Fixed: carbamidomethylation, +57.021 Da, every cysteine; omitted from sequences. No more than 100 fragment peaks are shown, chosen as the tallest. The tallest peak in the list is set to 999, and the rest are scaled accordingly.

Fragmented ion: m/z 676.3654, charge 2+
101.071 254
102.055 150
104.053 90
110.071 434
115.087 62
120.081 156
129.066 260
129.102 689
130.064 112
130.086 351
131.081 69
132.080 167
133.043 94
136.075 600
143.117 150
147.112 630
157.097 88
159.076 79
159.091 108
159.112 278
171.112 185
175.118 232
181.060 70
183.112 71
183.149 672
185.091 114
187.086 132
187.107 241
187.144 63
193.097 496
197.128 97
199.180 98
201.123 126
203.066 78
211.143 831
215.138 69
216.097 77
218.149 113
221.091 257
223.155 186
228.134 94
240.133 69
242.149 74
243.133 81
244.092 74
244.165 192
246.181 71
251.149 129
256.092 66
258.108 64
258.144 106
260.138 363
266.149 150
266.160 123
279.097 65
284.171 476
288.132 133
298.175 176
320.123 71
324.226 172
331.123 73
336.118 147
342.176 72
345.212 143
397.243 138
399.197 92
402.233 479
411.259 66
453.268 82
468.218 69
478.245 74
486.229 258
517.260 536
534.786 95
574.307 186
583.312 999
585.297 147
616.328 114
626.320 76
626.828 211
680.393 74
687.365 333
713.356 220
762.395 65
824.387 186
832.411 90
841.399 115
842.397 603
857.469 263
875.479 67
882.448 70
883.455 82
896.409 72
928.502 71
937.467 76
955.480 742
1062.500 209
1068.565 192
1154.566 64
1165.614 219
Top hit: VSPLIEQVSDHK
Assignment confidence: high
Mods: none
Molecular formula: C59H98N16O20
Explained intensity: 44%
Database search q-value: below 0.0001
From protein: Protein disulfide-isomerase A5 (PDIA5, A0A671XHK1)
Location: 59-70
Fragment ions: 147.112 -> y1, 284.171 -> y2, 399.197 -> y3, 486.229 -> y4, 585.297 -> y5, 713.356 -> y6, 842.397 -> y7, 955.480 -> y8, 478.245 -> y8++, 534.786 -> y9++, 1165.614 -> y10, 583.312 -> y10++, 626.828 -> y11++, 187.107 -> b2, 397.243 -> b4, 129.102 -> y1-H2O, 130.086 -> y1-NH3, 266.160 -> y2-H2O, 468.218 -> y4-H2O, 824.387 -> y7-H2O, 937.467 -> y8-H2O, 574.307 -> y10-H2O++, 266.149 -> b3-H2O, 159.112 -> a2, 298.175 -> int SPL, 324.226 -> int PLI, 411.259 -> int SPLI, 453.268 -> int PLIE, 680.393 -> int PLIEQV, 101.071 -> immonium Q, 102.055 -> immonium E, 110.071 -> immonium H
Probable second peptide in the scan: GYDSAGIAVDGPTK (2+), giving 221.091 -> b2, 336.118 -> b3, 345.212 -> y3, 402.233 -> y4, 517.260 -> y5, 616.328 -> y6, 687.365 -> y7, 857.469 -> y9, 928.502 -> y10

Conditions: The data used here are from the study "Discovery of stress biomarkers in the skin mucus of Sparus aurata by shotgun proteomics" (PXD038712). Biological source: Sparus aurata. Conditions of this sample: material: skin mucus; treatment: hypoxia. The protease here was trypsin. Tandem mass spectra were obtained on Q Exactive.